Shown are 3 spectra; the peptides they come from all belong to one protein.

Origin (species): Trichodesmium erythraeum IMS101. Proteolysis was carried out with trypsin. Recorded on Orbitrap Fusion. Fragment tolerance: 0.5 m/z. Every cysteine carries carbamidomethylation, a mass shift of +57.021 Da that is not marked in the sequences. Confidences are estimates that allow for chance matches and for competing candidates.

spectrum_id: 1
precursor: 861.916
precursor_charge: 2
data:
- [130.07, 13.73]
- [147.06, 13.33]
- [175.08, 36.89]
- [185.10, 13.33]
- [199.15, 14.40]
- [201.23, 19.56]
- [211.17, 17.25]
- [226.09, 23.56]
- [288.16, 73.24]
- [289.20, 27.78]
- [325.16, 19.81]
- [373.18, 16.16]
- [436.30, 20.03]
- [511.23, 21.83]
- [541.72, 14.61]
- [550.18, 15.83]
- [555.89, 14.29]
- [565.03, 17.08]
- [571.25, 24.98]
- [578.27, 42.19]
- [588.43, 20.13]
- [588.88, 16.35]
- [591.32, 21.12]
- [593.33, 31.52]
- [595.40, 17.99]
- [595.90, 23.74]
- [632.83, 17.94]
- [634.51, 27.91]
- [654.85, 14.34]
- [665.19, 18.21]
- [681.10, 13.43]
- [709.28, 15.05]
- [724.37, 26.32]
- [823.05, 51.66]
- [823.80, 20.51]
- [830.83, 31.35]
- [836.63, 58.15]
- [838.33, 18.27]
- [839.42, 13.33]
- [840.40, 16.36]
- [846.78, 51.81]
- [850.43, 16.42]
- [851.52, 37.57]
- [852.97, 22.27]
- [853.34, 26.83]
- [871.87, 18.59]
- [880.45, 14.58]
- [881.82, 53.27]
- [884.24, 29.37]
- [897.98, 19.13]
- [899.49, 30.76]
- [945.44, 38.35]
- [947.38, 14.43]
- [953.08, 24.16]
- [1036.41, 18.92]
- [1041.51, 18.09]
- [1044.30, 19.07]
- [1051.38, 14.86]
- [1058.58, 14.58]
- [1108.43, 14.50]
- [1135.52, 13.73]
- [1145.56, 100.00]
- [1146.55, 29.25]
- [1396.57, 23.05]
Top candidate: [-17.0265]-QEAEHSIEEVGKDLR
Confidence: very high
Matched peaks: 1145.56 -> y10 | 288.16 -> y2 | 578.27 -> b5 | 945.44 -> y8 | 175.08 -> y1 | 1146.55 -> y10 13C | 571.25 -> y5-NH3 | 852.97 -> precursor-H2O^2 | 588.43 -> y5 | 1036.41 -> b9 | 665.19 -> b6 | 1041.51 -> y9-NH3 | 550.18 -> a5 | 1058.58 -> y9 | 1135.52 -> b10

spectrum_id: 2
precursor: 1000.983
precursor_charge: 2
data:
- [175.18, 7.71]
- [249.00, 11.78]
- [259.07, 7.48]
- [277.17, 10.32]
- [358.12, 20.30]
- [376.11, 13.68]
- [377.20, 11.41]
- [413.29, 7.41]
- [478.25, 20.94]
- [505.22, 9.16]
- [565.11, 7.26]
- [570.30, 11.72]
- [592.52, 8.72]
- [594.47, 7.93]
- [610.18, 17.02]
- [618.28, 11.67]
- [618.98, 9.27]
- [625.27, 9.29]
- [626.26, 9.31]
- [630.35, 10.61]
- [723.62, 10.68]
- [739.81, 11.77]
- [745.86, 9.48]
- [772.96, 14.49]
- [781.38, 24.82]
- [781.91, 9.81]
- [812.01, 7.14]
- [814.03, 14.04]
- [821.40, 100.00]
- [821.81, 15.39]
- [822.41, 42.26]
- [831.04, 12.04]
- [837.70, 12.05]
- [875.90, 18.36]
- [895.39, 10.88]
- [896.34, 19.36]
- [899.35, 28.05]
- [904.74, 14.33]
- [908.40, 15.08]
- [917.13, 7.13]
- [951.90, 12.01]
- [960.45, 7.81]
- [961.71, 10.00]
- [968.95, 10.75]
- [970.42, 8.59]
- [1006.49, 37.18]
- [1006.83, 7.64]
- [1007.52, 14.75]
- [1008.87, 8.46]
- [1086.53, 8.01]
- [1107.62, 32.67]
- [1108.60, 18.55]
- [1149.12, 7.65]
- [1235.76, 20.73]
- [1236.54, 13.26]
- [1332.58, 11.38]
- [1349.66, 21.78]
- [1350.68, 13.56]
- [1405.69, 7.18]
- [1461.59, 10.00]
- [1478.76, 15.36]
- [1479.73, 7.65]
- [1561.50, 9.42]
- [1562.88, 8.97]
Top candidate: EFVM[+15.9949]ENQTGKPVFTAMR
Confidence: very high
Matched peaks: 821.40 -> y7 | 1006.49 -> y9 | 1107.62 -> y10 | 1349.66 -> y12 | 478.25 -> y4 | 1235.76 -> y11 | 358.12 -> b3-H2O | 1108.60 -> y10 13C | 1478.76 -> y13 | 376.11 -> b3 | 1350.68 -> y12 13C | 249.00 -> a2 | 739.81 -> y13^2 | 618.28 -> y11^2 | 377.20 -> y3 | 277.17 -> b2 | 625.27 -> y5 | 505.22 -> b4-H2O | 175.18 -> y1 | 1479.73 -> y13 13C | 259.07 -> b2-H2O

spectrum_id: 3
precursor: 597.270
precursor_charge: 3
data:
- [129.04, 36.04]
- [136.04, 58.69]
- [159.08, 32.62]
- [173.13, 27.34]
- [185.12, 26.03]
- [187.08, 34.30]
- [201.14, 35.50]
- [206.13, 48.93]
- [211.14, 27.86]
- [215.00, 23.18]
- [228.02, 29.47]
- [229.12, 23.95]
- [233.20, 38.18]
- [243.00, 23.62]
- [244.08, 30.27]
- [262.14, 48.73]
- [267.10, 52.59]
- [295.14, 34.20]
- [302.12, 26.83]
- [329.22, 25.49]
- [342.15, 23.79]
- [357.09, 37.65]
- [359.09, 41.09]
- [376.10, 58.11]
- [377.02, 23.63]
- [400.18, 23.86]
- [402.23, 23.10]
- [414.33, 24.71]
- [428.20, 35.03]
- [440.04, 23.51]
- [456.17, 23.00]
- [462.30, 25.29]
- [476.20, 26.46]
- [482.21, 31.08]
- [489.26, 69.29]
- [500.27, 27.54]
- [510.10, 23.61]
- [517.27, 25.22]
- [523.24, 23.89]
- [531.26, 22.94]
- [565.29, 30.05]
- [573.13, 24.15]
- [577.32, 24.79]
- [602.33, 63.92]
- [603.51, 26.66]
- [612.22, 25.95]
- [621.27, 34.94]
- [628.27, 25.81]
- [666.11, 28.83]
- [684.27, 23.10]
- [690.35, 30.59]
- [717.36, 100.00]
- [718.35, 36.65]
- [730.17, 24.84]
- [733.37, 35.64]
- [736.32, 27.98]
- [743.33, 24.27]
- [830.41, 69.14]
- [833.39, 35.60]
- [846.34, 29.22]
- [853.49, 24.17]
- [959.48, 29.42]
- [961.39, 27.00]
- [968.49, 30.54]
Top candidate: MYYDSDANLDILNDK
Confidence: very high
Matched peaks: 717.36 -> y6 | 489.26 -> y4 | 830.41 -> y7 | 602.33 -> y5 | 136.04 -> Imm-Y | 376.10 -> y3 | 267.10 -> a2 | 262.14 -> y2 | 718.35 -> y6 13C | 129.04 -> y1-H2O | 295.14 -> b2 | 846.34 -> b7 | 603.51 -> y5 13C | 573.13 -> b4

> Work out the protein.
Ketol-acid reductoisomerase (NADP(+)) (ilvC, Q10WP7).

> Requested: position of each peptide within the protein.
MYYDSDANLDILNDK (4-18), EFVMENQTGKPVFTAMR (290-306), QEAEHSIEEVGKDLR (308-322).

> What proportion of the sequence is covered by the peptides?
14%, that is 47 of 331 residues.